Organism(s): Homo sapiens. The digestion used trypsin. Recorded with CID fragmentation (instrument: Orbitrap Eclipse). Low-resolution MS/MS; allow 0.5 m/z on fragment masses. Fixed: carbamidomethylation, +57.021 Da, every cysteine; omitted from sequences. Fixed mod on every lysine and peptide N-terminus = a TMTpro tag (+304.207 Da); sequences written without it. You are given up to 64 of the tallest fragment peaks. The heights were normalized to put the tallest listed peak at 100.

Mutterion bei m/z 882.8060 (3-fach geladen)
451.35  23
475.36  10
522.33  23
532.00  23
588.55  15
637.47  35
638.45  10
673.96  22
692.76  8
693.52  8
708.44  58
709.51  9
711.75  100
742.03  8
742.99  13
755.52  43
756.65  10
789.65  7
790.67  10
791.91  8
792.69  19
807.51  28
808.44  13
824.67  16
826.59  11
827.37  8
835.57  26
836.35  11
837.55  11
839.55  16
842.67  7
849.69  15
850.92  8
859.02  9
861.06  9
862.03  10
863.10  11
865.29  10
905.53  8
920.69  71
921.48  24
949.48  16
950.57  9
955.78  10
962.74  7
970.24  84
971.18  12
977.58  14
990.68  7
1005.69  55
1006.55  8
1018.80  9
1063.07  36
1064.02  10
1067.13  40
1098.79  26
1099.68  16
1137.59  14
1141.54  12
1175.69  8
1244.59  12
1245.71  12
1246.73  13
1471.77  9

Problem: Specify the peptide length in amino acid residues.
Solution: The peptide has 18 residues.

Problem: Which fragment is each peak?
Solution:
451.35 → y1
475.36 → b5 2+
522.33 → y2
532.00 → b6 2+
588.55 → b7 2+
637.47 → y3
638.45 → y3 isotope
673.96 → b9 2+
708.44 → y4
709.51 → y4 isotope
755.52 → b10 2+
807.51 → y5
826.59 → b11-H2O 2+
835.57 → b11 2+
849.69 → y13 2+
920.69 → b13 2+
949.48 → b5
950.57 → b5 isotope
970.24 → b14 2+
977.58 → y7
1005.69 → b15 2+
1063.07 → b16 2+
1098.79 → b17 2+
1137.59 → y8
1175.69 → b7
1471.77 → y11

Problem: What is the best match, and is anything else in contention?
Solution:
1) AYCHILLGNYCVAVADAK 99%

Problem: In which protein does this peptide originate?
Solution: Protein SGT1 homolog (SUGT1, Q9Y2Z0), residues 52 to 69.

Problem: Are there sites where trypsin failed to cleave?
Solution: Missed sites: 0.

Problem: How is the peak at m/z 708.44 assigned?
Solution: m/z 708.44 represents y4, namely the last 4 residues (ADAK), charge 1+.

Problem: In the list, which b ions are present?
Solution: b5, b6, b7, b9, b10, b11, b13, b14, b15, b16 and b17.